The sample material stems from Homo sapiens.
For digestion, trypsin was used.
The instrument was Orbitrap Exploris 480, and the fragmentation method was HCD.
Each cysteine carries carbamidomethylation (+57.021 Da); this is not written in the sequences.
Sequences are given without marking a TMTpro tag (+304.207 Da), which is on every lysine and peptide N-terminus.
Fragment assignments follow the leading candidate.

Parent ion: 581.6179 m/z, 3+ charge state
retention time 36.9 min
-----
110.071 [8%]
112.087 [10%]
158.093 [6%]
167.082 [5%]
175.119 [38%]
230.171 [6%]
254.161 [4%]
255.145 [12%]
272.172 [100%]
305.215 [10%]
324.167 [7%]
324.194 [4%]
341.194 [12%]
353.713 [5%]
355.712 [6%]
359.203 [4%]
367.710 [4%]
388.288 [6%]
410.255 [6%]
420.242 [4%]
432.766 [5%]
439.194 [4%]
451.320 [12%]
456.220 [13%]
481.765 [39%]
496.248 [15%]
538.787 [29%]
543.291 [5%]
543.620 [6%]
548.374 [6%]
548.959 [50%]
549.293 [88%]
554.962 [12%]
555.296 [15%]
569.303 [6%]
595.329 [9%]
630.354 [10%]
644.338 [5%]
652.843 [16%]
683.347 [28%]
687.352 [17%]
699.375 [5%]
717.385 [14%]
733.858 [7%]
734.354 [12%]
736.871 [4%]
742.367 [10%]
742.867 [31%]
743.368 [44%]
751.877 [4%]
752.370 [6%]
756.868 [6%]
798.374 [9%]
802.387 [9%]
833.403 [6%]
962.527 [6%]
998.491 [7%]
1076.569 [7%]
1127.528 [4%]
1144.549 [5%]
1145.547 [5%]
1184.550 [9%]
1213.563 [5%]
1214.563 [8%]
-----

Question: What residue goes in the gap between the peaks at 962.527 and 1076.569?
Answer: The difference is 114.042, which corresponds to asparagine (N), residue mass 114.043.

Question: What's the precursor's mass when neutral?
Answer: That works out to 1741.832 Da: (m/z − 1.00728) × 3.

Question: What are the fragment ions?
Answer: y(1) +R 175.119; y(2) +P 272.172; b(3)^2+ +RGE 324.194; b(4)^2+ +S 367.710; b(6) +LD 962.527; b(6)^2+ 481.765; b(7) +N 1076.569; b(7)^2+ 538.787; b(8)^2+ +L 595.329; b(9)^2+ +D 652.843; y(1)-17 158.093; y(2)-18 254.161; y(2)-17 255.145; y(3)-98 341.194; y(4)-98 456.220; y(5)-98 569.303; y(6)-98 683.347; y(7)-98 798.374; y(9)-98 998.491; y(10)-98 1127.528; y(11)-98 1184.550; b(3)-17 630.354; b(4)-17 717.385; b(10)-98^2+ 687.352; precursor-98^3+ 548.959; imm(R-17) 112.087; tag ion 305.215; precursor-98^3+ iso1 549.293

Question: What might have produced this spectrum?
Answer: RGESLDNLDS(ph)PR, 0.99

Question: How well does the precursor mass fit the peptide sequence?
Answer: m/z calculated: 581.6180. Resulting error: -0.1 ppm.